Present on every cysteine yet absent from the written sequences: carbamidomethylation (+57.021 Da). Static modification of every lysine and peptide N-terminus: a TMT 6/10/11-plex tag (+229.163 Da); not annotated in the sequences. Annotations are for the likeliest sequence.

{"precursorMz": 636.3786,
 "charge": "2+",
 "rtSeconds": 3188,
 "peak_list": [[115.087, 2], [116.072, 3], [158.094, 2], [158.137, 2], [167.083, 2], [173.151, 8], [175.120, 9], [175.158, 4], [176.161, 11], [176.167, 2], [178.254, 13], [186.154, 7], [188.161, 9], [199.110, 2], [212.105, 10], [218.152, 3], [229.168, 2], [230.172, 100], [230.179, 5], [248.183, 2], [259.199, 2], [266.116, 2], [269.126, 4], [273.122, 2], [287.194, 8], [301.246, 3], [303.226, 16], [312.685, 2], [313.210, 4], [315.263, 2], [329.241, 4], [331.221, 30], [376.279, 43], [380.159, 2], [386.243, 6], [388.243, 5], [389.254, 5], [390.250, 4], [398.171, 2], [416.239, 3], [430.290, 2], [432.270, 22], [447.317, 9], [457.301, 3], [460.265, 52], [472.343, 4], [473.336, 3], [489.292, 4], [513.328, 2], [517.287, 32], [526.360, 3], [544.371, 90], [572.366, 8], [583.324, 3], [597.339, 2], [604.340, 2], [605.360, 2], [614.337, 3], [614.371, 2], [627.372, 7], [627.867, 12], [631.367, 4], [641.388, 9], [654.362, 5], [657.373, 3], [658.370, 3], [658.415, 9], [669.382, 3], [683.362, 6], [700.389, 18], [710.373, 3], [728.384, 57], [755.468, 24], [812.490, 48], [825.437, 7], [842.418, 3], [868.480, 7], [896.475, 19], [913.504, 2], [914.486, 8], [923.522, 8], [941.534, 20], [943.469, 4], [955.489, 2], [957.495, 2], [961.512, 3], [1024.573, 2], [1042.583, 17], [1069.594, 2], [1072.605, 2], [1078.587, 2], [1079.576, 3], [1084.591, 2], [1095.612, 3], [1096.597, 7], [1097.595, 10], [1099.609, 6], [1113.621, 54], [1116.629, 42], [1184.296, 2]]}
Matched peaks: 376.279 -> y(1); 447.317 -> y(2); 544.371 -> y(3); 658.415 -> y(4); 755.468 -> y(5); 812.490 -> y(6); 941.534 -> y(7); 331.221 -> b(1); 460.265 -> b(2); 517.287 -> b(3); 614.337 -> b(4); 728.384 -> b(5); 825.437 -> b(6); 896.475 -> b(7); 430.290 -> y(2)-NH3; 526.360 -> y(3)-H2O; 641.388 -> y(4)-NH3; 923.522 -> y(7)-H2O; 710.373 -> b(5)-H2O; 303.226 -> a(1); 432.270 -> a(2); 489.292 -> a(3); 700.389 -> a(5); 868.480 -> a(7); 627.372 -> precursor-H2O++; 627.867 -> precursor-NH3++; 212.105 -> PN internal; 269.126 -> GPN internal; 398.171 -> EGPN internal; 230.172 -> tag ion
Match: TEGPNPAK 99%
Calculated monoisotopic mass: 1270.7287 Da
Mass error: +11.0 ppm
Matched intensity: 64%
Bond coverage: 7 of 7
Neutral mass: 1270.743 Da
Residues the ladder does not order: none

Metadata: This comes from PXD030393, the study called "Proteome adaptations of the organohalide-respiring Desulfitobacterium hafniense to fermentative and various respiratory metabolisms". Taxon: Desulfitobacterium hafniense DCB-2. Experimental condition: strain: DCB-2; material: cells; extract: OFF-Gel peptide fraction; fraction: 06. Digest: trypsin. Tandem mass spectra were obtained on Orbitrap Fusion Lumos by means of HCD fragmentation.